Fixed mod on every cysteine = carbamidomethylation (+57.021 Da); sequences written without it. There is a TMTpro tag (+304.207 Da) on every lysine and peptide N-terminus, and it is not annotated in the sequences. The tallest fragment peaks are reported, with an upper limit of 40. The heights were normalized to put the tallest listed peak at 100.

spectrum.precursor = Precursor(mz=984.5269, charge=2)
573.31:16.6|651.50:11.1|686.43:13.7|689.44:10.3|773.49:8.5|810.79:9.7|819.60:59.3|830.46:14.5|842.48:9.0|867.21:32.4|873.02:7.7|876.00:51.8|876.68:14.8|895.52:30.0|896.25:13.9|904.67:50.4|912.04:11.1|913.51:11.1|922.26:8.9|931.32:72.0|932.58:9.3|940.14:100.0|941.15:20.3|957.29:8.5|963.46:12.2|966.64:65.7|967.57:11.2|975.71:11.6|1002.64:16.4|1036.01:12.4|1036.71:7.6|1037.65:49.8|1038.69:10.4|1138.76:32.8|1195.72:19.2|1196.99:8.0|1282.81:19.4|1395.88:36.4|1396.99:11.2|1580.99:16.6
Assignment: QAFTDVATGSLGQGLGAA (prob. 0.99)
Elemental formula: C79[13C]7H139N21[15N]2O29; Theoretical neutral mass: 1967.0285 Da; Error: +5.5 ppm; Backbone bonds with an ion: 8 of 17; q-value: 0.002; Protein's organism: Homo sapiens; Cleavage: one end was not made by the enzyme; Residues whose order the peaks leave open: Q1-F3, T4-V6, G12-Q13, G14-A18
Fragment ions:
573.31 y_7+
686.43 y_8+ +L
773.49 y_9+ +S
830.46 y_10+ +G
931.32 y_11+ +T
1002.64 y_12+ +A
651.50 b_3+ +QAF
966.64 b_6+ +TDV
1037.65 b_7+ +A
1138.76 b_8+ +T
1195.72 b_9+ +G
1282.81 b_10+ +S
1395.88 b_11+ +L
1580.99 b_13+ +GQ
913.51 y_11-H2O+
975.71 precursor-H2O++
967.57 b_6+ isotope
1038.69 b_7+ isotope
1396.99 b_11+ isotope

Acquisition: The sample is from Homo sapiens. Recorded for this sample: strain: Ramos; material: cells. The proteins were cleaved with trypsin. Fragmentation was done with CID. The fragment scans are low resolution (about ±0.5 m/z).